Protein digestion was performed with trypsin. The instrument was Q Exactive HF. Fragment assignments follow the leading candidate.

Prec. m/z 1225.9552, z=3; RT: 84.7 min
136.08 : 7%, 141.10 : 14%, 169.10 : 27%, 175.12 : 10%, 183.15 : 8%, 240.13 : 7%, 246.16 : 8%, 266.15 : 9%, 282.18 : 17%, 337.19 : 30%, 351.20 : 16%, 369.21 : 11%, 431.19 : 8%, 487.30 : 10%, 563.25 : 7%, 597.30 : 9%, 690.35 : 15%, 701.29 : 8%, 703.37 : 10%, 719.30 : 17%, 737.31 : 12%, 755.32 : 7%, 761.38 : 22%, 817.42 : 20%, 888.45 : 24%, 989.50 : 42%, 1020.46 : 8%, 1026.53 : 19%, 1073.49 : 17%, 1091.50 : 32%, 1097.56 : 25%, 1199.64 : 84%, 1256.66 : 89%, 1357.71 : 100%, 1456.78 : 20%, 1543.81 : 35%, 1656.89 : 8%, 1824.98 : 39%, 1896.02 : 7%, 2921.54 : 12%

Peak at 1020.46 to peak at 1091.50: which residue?
The spacing comes out at 71.04. That corresponds to alanine (A), residue mass 71.04.

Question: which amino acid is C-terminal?
The residue is arginine (R).

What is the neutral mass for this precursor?
3674.844 Da; that is (m/z − 1.00728) times 3.

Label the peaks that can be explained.
y1 +R = 175.12, y2 +A = 246.16, y4 +QI = 487.30, y6 +SE = 703.37, y7 +N = 817.42, y8 +A = 888.45, y9 +T = 989.50, y11 +PI = 1199.64, y12 +G = 1256.66, y13 +T = 1357.71, y14 +V = 1456.78, y15 +S = 1543.81, y16 +L = 1656.89, y18 +PA = 1824.98, y19 +A = 1896.02, y29 = 2921.54, b8 = 755.32, b11 +PPA = 1020.46, b12 +A = 1091.50, b6-18 = 563.25, b8-18 = 737.31, b12-18 = 1073.49, int(PA-28) = 141.10, int(PA) = 169.10, int(PAA) = 240.13, int(PPA) = 266.15, int(PAL) = 282.18, int(PPAA) = 337.19, int(PALS) = 369.21, int(PPAAPY) = 597.30, int(PYSTLQ) = 690.35, imm(Y) = 136.08

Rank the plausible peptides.
* TTAGSYSSPPAAPYSTLQAPALSVTGPITANSEQIAR [99%]

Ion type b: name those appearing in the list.
b8, b11 and b12.

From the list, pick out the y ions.
y1, y2, y4, y6, y7, y8, y9, y11, y12, y13, y14, y15, y16, y18, y19 and y29.

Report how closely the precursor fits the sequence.
The calculated m/z is 1225.9549, so the error is +0.3 ppm.

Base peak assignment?
Identity of m/z 1357.71: y13 - the last 13 residues (TGPITANSEQIAR), charge 1+.